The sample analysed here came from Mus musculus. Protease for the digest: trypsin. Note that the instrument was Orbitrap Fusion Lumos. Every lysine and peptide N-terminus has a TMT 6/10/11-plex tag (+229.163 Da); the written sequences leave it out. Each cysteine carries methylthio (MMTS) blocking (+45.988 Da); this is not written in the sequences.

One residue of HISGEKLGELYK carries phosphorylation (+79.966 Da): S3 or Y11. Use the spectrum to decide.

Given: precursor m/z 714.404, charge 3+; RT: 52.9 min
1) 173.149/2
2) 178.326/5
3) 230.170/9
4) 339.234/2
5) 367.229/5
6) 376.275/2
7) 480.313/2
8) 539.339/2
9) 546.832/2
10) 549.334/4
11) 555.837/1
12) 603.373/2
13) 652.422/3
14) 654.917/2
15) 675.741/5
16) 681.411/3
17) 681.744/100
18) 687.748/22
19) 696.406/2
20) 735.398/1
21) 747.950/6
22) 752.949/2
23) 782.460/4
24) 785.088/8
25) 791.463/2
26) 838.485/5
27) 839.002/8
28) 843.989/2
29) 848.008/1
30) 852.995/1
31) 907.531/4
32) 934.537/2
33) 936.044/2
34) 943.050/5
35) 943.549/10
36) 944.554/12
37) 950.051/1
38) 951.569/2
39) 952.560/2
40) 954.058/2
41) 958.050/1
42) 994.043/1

Placement on S3 fits y3 at 652.422, y9++ at 747.950 and y5 at 838.485; placement on Y11 does not. The modification is assigned to S3: HIS(+79.97)GEKLGELYK.

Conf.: 0.99
Explained peaks: 230.170 [cleaved tag] | 339.234 [a1] | 367.229 [b1] | 376.275 [y1] | 480.313 [b2] | 539.339 [y2] | 546.832 [b6-H3PO4++] | 549.334 [b3-H3PO4] | 603.373 [b7-H3PO4++] | 652.422 [y3] | 654.917 [y7++] | 681.744 [precursor-H3PO4+++] | 696.406 [b9-H3PO4++] | 735.398 [b5-H3PO4] | 747.950 [y9++] | 752.949 [b10-H3PO4++] | 782.460 [y10-H3PO4++] | 838.485 [y5] | 839.002 [y11-H3PO4++] | 934.537 [y6-NH3] | 951.569 [y6]